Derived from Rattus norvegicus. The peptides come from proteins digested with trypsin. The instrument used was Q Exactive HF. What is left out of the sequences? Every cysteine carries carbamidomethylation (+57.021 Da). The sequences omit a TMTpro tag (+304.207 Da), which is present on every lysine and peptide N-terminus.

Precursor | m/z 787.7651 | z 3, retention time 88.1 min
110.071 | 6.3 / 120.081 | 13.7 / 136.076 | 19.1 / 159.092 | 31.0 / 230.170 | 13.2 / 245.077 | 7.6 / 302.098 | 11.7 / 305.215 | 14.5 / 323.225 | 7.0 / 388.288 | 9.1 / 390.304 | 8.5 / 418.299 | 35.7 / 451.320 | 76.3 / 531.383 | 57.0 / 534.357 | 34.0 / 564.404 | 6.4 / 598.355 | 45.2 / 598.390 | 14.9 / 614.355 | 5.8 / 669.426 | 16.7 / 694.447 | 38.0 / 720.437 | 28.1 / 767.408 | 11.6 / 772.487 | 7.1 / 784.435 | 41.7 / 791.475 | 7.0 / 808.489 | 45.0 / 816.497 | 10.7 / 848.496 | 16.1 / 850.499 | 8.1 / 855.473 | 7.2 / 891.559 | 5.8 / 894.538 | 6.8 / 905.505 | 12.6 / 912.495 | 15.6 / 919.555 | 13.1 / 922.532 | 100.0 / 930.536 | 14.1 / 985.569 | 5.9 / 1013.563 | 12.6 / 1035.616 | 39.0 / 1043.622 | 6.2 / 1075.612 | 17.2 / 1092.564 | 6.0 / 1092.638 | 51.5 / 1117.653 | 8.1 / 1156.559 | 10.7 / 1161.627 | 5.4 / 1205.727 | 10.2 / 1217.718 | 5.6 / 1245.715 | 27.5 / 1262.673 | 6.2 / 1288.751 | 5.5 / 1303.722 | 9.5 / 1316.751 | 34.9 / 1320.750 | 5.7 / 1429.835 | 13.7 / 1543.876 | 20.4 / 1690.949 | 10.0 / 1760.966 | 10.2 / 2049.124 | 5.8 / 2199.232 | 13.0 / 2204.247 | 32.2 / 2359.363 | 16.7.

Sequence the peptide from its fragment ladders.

The precursor at m/z 787.7651 with charge 3+ has a neutral mass of 2360.273 Da.

y series (read from the C-terminus; start 19.018, water plus a proton):
y1 451.320: +432.302 = K(+304.21)
y2 598.355: +147.035 = M(+15.99)
y3 784.435: +186.080 = W
y4 855.473: +71.038 = A
y5 912.495: +57.022 = G
y7 1156.559: +244.064 = a gap that could be D + E
Intact peptide (MH+) less the final y ion: 1204.72 = a gap of unknown composition

Starting from a proton (1.007), the b series reads from the N-terminus:
b1 418.299: +417.292 = L/I with the terminal +304.21
b2 531.383: +113.084 = L/I
b3 694.447: +163.064 = Y
b4 808.489: +114.042 = N
b5 922.532: +114.043 = N
b6 1035.616: +113.084 = L/I
b7 1092.638: +57.022 = G
b8 1205.727: +113.089 = L/I
b9 1320.750: +115.023 = D

Between the cleavages of b 1320.750 and y 912.495, by the precursor mass: 129.04 = E

Calculated mass 2360.270 Da; matched peptide IIYNNLGIDEGAWM[+15.9949]K. The steps do not tell L from I, so the letters chosen there are not shown by the ladders.

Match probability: 0.99
Explained peaks: 136.076 (immonium Y) | 159.092 (immonium W) | 245.077 (internal-DE) | 302.098 (internal-DEG) | 305.215 (tag ion) | 390.304 (a1) | 418.299 (b1) | 451.320 (y1) | 531.383 (b2) | 534.357 (y2-CH4SO) | 598.355 (y2) | 694.447 (b3) | 720.437 (y3-CH4SO) | 767.408 (y3-NH3) | 784.435 (y3) | 791.475 (y4-CH4SO) | 808.489 (b4) | 848.496 (y5-CH4SO) | 855.473 (y4) | 894.538 (a5) | 905.505 (b5-NH3) | 912.495 (y5) | 922.532 (b5) | 1035.616 (b6) | 1075.612 (b7-NH3) | 1092.564 (y7-CH4SO) | 1092.638 (b7) | 1156.559 (y7) | 1205.727 (b8) | 1262.673 (y9-CH4SO) | 1303.722 (b9-NH3) | 1320.750 (b9)